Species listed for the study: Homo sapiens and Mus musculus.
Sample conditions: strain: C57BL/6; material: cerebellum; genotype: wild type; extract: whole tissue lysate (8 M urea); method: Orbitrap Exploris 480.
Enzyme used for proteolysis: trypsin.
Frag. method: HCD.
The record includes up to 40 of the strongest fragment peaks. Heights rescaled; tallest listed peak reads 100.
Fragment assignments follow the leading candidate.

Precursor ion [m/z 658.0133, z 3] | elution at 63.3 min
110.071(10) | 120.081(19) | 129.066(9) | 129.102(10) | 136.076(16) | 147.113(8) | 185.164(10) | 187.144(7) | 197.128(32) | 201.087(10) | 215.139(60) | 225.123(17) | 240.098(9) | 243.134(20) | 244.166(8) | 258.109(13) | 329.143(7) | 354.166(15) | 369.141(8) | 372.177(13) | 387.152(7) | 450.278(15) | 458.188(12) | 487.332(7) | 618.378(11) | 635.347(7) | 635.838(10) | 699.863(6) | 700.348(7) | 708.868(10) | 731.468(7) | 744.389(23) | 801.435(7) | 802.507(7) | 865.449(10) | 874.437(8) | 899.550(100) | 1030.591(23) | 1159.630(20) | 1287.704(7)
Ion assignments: 129.102 y1-18, 147.113 y1, 201.087 internal AE, 215.139 a2, 225.123 b2-18, 240.098 internal EQ-18, 243.134 b2, 258.109 internal EQ, 329.143 internal AEQ, 354.166 b3-18, 369.141 internal EQE-18, 372.177 b3, 387.152 internal EQE, 450.278 y8^2+, 458.188 internal AEQE, 487.332 y4, 618.378 y5, 635.347 y11-18^2+, 635.838 y11-17^2+, 699.863 y12-18^2+, 700.348 y12-17^2+, 708.868 y12^2+, 731.468 y6, 744.389 y13^2+, 802.507 y7, 865.449 y15^2+, 899.550 y8, 1030.591 y9, 1159.630 y10, 1287.704 y11
Best candidate: EIEIAEQEMPALMALRK, very high
Modifications: none
Calculated mass: 1971.0169 Da
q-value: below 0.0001
Precursor neutral mass: 1971.018 Da